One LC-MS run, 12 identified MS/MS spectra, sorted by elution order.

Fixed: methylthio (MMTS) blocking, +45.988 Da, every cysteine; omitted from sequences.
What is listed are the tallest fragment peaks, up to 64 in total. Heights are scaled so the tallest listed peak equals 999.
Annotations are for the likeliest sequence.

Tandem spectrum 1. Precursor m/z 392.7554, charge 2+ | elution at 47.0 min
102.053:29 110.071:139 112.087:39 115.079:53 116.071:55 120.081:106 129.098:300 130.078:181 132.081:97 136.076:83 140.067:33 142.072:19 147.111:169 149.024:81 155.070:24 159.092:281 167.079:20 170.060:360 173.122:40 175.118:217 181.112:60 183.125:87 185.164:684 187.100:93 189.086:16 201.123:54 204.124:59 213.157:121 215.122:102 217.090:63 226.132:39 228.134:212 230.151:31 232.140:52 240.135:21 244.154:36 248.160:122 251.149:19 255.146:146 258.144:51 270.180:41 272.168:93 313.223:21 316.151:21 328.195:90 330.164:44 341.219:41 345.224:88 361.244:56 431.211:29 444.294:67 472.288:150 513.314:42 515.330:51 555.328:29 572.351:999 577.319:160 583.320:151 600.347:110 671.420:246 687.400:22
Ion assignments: 175.118 = y1 +R; 232.140 = y2 +G; 345.224 = y3 +I; 444.294 = y4 +V; 515.330 = y5 +A; 572.351 = y6 +G; 671.420 = y7 +V; 213.157 = b2 +IV; 270.180 = b3 +G; 341.219 = b4 +A; 328.195 = y3-NH3; 555.328 = y6-NH3; 185.164 = a2; 313.223 = a4; 228.134 = internal-VGA; 112.087 = immonium R-NH3
Sequence: IVGAVIGR, secure

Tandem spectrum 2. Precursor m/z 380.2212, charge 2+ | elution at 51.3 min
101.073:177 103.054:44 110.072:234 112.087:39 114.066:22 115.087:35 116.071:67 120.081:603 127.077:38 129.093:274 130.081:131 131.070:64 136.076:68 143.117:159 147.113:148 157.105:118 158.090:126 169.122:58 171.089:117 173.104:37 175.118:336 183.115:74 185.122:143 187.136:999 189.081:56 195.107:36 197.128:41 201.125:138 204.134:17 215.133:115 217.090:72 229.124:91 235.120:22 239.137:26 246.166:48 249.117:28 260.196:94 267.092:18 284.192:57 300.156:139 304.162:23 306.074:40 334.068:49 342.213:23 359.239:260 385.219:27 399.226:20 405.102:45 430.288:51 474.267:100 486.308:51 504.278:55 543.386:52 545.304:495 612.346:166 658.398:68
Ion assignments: 175.118 = y1 +R; 359.239 = y3 +LA; 474.267 = y4 +D; 545.304 = y5 +A; 658.398 = y6 +L; 158.090 = y1-NH3; 342.213 = y3-NH3; 229.124 = y4-NH3^2+; 197.128 = b2-H2O; 300.156 = internal-LAD; 112.087 = immonium R-NH3
Sequence: TLADLAR, secure

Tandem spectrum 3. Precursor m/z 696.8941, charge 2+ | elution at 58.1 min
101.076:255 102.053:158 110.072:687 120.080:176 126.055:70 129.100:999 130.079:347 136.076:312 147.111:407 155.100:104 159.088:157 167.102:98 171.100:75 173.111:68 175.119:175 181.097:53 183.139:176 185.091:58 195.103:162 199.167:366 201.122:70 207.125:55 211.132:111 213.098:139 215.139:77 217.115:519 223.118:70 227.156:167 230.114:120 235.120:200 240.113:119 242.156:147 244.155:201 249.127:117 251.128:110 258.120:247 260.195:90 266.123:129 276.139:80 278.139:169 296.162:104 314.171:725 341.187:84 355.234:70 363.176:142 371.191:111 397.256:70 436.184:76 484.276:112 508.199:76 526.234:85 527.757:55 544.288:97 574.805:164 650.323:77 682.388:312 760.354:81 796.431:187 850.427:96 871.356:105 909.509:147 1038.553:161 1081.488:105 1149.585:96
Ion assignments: 147.111 = y1 +K; 260.195 = y2 +L; 397.256 = y3 +H; 682.388 = y6 +PST; 796.431 = y7 +N; 909.509 = y8 +I; 1038.553 = y9 +E; 355.234 = b3 +IIQ; 484.276 = b4 +E; 1149.585 = y10-NH3; 574.805 = y10-H2O^2+; 371.191 = internal-IQE; 110.072 = immonium H
Sequence: IIQEINPSTHLK, secure

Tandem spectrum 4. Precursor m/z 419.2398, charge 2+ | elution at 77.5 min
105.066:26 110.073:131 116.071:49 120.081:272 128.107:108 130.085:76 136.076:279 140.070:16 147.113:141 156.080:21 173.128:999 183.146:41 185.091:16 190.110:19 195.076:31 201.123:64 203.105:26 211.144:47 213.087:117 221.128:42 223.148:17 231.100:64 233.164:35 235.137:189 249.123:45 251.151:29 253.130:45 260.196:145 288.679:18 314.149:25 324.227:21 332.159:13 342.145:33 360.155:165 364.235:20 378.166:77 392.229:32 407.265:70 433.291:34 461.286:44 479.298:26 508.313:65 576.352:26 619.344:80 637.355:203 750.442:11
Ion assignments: 147.113 = y1 +K; 260.196 = y2 +L; 407.265 = y3 +F; 508.313 = y4 +T; 637.355 = y5 +E; 750.442 = y6 +I; 201.123 = b2 +SI; 130.085 = y1-NH3; 619.344 = y5-H2O; 173.128 = a2; 221.128 = internal-TF-CO; 249.123 = internal-TF; 360.155 = internal-ETF-H2O; 378.166 = internal-ETF; 120.081 = immonium F
Sequence: SIETFLK, secure

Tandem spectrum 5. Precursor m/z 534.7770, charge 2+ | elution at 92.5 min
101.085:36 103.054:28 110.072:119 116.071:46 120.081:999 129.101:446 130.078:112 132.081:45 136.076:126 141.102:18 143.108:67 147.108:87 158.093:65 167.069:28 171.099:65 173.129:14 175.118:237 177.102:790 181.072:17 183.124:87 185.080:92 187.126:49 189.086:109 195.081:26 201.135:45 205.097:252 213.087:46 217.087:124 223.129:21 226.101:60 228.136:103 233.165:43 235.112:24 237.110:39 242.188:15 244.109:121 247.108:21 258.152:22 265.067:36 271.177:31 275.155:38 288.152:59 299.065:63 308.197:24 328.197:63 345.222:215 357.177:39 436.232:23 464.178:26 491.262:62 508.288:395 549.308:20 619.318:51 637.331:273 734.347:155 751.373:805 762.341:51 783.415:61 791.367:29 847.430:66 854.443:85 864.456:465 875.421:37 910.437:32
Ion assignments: 175.118 = y1 +R; 345.222 = y3 +GI; 508.288 = y4 +Y; 637.331 = y5 +E; 751.373 = y6 +N; 864.456 = y7 +L; 205.097 = b2 +GF; 158.093 = y1-NH3; 271.177 = y2-NH3; 328.197 = y3-NH3; 491.262 = y4-NH3; 619.318 = y5-H2O; 734.347 = y6-NH3; 847.430 = y7-NH3; 177.102 = a2; 228.136 = internal-LN; 357.177 = internal-LNE; 464.178 = internal-NEYG; 120.081 = immonium F; 136.076 = immonium Y
Sequence: GFLNEYGIR, secure

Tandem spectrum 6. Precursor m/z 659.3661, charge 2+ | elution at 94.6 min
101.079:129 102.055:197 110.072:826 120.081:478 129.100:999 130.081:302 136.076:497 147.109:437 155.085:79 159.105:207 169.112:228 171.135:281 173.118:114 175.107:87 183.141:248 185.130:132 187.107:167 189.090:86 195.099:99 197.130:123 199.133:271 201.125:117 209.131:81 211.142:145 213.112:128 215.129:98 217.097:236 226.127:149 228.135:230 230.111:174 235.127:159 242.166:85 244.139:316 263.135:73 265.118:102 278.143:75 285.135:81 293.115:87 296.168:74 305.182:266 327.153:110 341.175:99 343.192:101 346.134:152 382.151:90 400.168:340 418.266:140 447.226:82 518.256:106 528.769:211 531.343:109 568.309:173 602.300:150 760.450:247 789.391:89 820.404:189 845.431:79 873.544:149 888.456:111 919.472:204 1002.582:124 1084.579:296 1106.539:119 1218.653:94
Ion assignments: 305.182 = y3 +GTK; 418.266 = y4 +I; 531.343 = y5 +L; 760.450 = y7 +TQ; 873.544 = y8 +L; 1002.582 = y9 +E; 1218.653 = y11 +SE; 187.107 = b2 +VS; 129.100 = y1-H2O; 102.055 = immonium E
Sequence: VSEELTQLIGTK, probable

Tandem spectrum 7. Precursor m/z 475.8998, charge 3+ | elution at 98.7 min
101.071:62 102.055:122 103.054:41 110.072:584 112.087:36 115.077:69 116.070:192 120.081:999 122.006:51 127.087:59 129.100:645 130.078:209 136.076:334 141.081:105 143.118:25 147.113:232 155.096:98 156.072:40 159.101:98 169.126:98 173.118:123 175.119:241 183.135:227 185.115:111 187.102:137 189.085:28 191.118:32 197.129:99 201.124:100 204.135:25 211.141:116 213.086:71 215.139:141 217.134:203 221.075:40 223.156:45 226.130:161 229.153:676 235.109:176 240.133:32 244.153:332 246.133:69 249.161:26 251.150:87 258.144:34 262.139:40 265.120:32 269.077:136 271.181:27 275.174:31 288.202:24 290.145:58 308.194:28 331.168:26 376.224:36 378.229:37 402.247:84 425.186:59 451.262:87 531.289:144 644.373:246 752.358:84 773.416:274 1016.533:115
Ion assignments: 175.119 = y1 +R; 288.202 = y2 +L; 402.247 = y3 +N; 531.289 = y4 +E; 644.373 = y5 +I; 773.416 = y6 +E; 451.262 = y7^2+ +K; 1016.533 = y8 +D; 102.055 = immonium E; 112.087 = immonium R-NH3; 120.081 = immonium F
Sequence: ICFDKEIENLR, secure

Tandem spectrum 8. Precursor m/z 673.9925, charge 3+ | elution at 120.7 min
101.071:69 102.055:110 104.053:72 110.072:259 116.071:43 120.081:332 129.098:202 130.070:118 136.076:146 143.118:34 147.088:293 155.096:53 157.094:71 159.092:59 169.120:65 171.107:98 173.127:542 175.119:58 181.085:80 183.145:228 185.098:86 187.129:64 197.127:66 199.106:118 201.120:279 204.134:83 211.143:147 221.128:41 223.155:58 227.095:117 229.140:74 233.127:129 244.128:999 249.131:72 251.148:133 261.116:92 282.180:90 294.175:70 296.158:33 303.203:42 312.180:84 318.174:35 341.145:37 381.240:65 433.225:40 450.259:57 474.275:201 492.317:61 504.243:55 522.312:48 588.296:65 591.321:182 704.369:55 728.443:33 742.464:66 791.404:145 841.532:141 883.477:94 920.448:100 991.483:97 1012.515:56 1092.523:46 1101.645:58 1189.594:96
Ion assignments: 175.119 = y1 +R; 704.369 = y5; 791.404 = y6 +S; 920.448 = y7 +E; 991.483 = y8 +A; 1092.523 = y9 +T; 1189.594 = y10 +P; 341.145 = b3 +NEP; 102.055 = immonium E; 120.081 = immonium F; 159.092 = immonium W
Sequence: NEPITFEPTAESLEWTR, probable

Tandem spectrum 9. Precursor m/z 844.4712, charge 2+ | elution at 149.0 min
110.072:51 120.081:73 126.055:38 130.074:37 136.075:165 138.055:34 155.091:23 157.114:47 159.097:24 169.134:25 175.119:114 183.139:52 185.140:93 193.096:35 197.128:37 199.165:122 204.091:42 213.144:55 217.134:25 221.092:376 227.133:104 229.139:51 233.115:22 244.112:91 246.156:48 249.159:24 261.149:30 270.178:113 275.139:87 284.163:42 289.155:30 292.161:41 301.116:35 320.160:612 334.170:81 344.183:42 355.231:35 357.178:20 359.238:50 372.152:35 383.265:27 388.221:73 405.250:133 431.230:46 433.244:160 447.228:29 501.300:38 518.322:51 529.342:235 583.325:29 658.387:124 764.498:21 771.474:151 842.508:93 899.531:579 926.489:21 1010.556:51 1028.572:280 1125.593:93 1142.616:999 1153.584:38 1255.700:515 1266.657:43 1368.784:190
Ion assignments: 175.119 = y1 +R; 246.156 = y2 +A; 359.238 = y3 +L; 529.342 = y5 +GL; 658.387 = y6 +E; 771.474 = y7 +L; 842.508 = y8 +A; 899.531 = y9 +G; 1028.572 = y10 +E; 1142.616 = y11 +N; 1255.700 = y12 +I; 1368.784 = y13 +L; 221.092 = b2 +YG; 320.160 = b3 +V; 433.244 = b4 +L; 1010.556 = y10-H2O; 1125.593 = y11-NH3; 193.096 = a2; 405.250 = a4; 301.116 = internal-NEG; 355.231 = internal-GLLA; 357.178 = internal-INE; 372.152 = internal-NEGA; 383.265 = internal-GVLI; 136.075 = immonium Y
Sequence: YGVLINEGALEGLLAR, secure

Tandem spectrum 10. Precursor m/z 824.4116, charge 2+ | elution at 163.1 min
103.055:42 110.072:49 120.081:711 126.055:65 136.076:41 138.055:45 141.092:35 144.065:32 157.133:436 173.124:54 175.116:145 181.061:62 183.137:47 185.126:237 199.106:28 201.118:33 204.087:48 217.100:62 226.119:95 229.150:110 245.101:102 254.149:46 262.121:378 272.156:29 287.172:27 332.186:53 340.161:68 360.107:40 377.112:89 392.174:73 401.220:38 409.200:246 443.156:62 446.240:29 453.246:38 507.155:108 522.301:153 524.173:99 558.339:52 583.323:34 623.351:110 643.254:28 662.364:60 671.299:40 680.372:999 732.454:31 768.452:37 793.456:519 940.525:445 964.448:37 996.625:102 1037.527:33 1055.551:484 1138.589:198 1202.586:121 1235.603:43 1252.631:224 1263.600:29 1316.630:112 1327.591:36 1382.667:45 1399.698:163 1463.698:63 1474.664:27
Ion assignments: 175.116 = y1 +R; 522.301 = y4 +LFS; 623.351 = y5 +T; 680.372 = y6 +G; 793.456 = y7 +I; 940.525 = y8 +F; 1055.551 = y9 +D; 1202.586 = y10 +M[+15.9949]; 1316.630 = y11 +N; 1463.698 = y12 +F; 185.126 = b2 +AI; 446.240 = b4 +FN; 662.364 = y6-H2O; 1138.589 = y10-CH4SO; 1252.631 = y11-CH4SO; 1399.698 = y12-CH4SO; 157.133 = a2; 377.112 = internal-NM[+15.9949]D; 120.081 = immonium F
Sequence: AIFNM[+15.9949]DFIGTLFSR, secure

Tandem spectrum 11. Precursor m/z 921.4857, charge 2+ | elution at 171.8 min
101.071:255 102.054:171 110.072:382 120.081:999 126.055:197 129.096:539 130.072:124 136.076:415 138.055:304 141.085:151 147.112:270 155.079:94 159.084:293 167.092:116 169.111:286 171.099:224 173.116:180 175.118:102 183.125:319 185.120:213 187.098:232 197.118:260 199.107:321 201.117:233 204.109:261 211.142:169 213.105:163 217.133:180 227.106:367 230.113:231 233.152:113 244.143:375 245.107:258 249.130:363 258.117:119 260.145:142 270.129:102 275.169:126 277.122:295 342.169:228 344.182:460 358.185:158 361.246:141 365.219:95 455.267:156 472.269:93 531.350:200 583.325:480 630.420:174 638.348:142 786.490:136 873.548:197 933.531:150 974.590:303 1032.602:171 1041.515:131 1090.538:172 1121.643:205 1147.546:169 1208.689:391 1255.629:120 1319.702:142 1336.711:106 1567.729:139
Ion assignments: 147.112 = y1 +K; 361.246 = y3 +TI; 531.350 = y5 +GL; 630.420 = y6 +V; 873.548 = y9 +SGV; 974.590 = y10 +T; 1121.643 = y11 +F; 1208.689 = y12 +S; 277.122 = b2 +FE; 230.113 = internal-TGA; 101.071 = immonium Q; 102.054 = immonium E; 120.081 = immonium F
Sequence: FETGAQSFTSGVVGLTIK, secure

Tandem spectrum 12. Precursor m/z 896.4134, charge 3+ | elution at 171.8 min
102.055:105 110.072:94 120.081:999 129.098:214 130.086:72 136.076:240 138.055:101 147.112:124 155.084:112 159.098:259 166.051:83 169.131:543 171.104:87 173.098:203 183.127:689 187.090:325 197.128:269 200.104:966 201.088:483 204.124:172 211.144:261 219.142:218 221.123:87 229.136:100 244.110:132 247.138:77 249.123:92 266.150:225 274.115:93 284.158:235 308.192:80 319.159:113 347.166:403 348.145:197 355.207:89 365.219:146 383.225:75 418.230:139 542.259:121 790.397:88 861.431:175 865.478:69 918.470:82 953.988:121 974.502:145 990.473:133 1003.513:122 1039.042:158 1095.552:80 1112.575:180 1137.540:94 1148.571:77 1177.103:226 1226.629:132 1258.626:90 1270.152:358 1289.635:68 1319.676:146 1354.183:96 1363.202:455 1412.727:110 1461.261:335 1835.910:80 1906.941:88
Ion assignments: 147.112 = y1 +K; 319.159 = y3 +DG; 418.230 = y4 +V; 790.397 = y8; 861.431 = y9 +A; 990.473 = y10 +E; 1137.540 = y11 +F; 542.259 = b6; 130.086 = y1-NH3; 102.055 = immonium E; 120.081 = immonium F; 136.076 = immonium Y
Sequence: DAGANLVGEVSTDGYTFEASDAVVDGK, probable

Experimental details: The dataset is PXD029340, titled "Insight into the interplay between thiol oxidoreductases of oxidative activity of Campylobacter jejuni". Derived from Campylobacter jejuni subsp. jejuni 81116. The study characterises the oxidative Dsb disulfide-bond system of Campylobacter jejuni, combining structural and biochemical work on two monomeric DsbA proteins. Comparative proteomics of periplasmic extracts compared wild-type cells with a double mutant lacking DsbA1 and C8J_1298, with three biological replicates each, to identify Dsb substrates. Periplasmic extracts (TSE osmotic shock), TCA precipitation, TCEP reduction, MMTS blocking, trypsin digestion, Oasis SPE; nanoAcquity UPLC BEH C18 (160 min ACN gradient) coupled to Q Exactive; pooled samples also measured in three m/z ranges. Experimental condition: strain: 81116; genome: CP000814; material: cells; extract: periplasmic proteins (osmotic shock, TCA precipitation); medium: BHI with 5% fetal bovine serum; time: 16-18 h; setting: microaerobic, 37 °C. Digested with trypsin. Acquisition instrument: Q Exactive.